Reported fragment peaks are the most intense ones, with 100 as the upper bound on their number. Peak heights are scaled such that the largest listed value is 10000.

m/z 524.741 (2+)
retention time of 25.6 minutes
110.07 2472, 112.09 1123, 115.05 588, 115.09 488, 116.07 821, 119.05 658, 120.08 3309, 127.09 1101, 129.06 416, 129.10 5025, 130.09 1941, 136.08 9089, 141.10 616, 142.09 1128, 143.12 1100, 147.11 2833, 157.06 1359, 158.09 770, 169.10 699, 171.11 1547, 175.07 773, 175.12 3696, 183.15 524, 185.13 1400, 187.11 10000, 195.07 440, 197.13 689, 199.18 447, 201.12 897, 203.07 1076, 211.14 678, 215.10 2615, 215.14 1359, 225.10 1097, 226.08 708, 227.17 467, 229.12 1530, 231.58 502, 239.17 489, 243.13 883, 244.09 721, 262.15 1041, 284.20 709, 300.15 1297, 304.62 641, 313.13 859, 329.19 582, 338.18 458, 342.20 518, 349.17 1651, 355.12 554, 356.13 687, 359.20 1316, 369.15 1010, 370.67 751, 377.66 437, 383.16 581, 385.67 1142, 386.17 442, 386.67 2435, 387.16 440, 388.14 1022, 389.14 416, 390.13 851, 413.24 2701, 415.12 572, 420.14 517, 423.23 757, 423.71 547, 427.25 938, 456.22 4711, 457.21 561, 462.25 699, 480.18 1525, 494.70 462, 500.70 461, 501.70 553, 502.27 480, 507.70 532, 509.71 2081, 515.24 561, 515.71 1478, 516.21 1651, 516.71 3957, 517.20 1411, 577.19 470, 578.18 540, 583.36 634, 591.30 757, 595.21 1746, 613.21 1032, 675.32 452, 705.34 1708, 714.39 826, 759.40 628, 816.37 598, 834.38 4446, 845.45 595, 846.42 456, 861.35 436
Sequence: DVENELSDK
Posterior probability: 99%
Other possibilities: none
Molecular formula: C42H69N11O20
Calculated monoisotopic mass: 1047.4720 Da
Matched intensity: 24%
Fragment assignments:
129.10	y1-H2O
130.09	y1-NH3
147.11	y1
187.11	a2
215.10	b2
349.17	y3
591.30	y5
705.34	y6
816.37	y7-H2O
834.38	y7

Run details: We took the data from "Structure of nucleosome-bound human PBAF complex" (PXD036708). Organism: Homo sapiens. Sample conditions: strain: Expi293F; material: purified recombinant PBAF complex bound to acetylated nucleosome; treatment: DSS cross-linking with ADP-BeF3. Enzymatic digestion was performed using trypsin. Which instrument and fragmentation? Q Exactive and HCD.